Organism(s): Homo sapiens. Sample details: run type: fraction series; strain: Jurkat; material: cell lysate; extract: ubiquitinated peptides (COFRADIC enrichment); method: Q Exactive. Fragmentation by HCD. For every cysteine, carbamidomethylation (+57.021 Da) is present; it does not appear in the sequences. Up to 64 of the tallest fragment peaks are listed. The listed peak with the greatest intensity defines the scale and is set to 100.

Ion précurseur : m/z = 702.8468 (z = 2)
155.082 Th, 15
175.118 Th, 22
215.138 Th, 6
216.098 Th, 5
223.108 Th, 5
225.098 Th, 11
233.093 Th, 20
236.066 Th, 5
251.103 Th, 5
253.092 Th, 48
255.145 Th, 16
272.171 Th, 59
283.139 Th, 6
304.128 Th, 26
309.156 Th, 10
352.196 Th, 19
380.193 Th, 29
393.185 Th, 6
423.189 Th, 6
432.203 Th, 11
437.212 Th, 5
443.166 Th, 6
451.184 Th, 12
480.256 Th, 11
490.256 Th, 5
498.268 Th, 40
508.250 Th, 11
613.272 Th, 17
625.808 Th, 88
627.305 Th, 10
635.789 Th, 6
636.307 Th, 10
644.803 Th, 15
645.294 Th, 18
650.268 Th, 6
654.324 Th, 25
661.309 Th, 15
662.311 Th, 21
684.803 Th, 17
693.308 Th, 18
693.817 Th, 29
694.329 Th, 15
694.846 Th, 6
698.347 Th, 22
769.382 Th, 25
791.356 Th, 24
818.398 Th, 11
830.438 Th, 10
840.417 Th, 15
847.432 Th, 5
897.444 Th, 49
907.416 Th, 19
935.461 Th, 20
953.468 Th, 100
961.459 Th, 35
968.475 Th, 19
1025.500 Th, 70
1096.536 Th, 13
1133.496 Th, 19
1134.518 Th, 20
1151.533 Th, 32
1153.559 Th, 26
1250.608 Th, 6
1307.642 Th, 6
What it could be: {"PGPGAGAGAAAEPEPR": 0.99}
Mass error: -0.2 ppm
Cleavages seen: 14 of 15
Protein match: Nucleoredoxin (NXN, Q6DKJ4)
Organism: Homo sapiens
Precursor neutral mass: 1403.679 Da
Order not shown by the fragments: P13-E14
Ions assigned: 625.808 y14++ | 1025.500 y11+ | 272.171 y2+ | 897.444 y9+ | 498.268 y4+ | 380.193 b5+ | 1153.559 y13+ | 769.382 y7+ | 654.324 y15++ | 698.347 y6+ | 175.118 y1+ | 907.416 b12+ | 352.196 a5+ | 968.475 y10+ | 255.145 y2-NH3+ | 694.329 precursor-NH3++ | 840.417 y8+ | 155.082 b2+ | 1096.536 y12+ | 480.256 y4-H2O+ | 508.250 b7+ | 627.305 y5+ | 309.156 b4+ | 636.307 b9+ | 283.139 int GPGA | 1307.642 y15+ | 1250.608 y14+ | 437.212 b6+